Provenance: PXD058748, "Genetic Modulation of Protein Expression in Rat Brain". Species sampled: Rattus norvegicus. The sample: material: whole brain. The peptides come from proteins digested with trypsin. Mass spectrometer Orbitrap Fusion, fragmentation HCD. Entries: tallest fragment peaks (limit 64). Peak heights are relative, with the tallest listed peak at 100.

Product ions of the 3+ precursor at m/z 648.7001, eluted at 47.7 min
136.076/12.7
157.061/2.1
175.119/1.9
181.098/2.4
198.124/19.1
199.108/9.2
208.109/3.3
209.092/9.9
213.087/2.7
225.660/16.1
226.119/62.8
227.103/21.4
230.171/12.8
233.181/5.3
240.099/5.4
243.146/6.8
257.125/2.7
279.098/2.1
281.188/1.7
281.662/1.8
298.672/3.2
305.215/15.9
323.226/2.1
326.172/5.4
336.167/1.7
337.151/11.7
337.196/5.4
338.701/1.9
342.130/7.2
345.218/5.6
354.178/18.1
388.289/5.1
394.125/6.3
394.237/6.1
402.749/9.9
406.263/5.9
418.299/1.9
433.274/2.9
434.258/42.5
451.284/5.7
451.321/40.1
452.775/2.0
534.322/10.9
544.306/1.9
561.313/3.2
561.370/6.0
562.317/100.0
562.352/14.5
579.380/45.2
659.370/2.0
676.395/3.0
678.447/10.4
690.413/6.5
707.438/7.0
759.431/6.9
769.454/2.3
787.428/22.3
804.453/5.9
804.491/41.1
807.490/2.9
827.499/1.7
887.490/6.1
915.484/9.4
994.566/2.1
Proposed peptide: (+304.21)-EQPQQPQPQQK(+304.21)
Confidence in the match: high, 99%
Calculated monoisotopic mass: 1943.0722 Da
Cleavages seen: 9 of 10
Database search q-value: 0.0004
Annotation:
- int. QP-CO, 198.124
- int. QP, 226.119
- int. QQ, 257.125
- whole tag, 305.215
- int. QPQ, 354.178
- y4-NH3²⁺, 394.237
- y4²⁺, 402.749
- a1, 406.263
- b1, 434.258
- y1, 451.321
- a2, 534.322
- b2-H2O, 544.306
- y2-H2O, 561.370
- b2, 562.317
- y2-NH3, 562.352
- y2, 579.380
- b3, 659.370
- y3-NH3, 690.413
- y3, 707.438
- a4, 759.431
- b4, 787.428
- y4, 804.491
- a5, 887.490
- b5, 915.484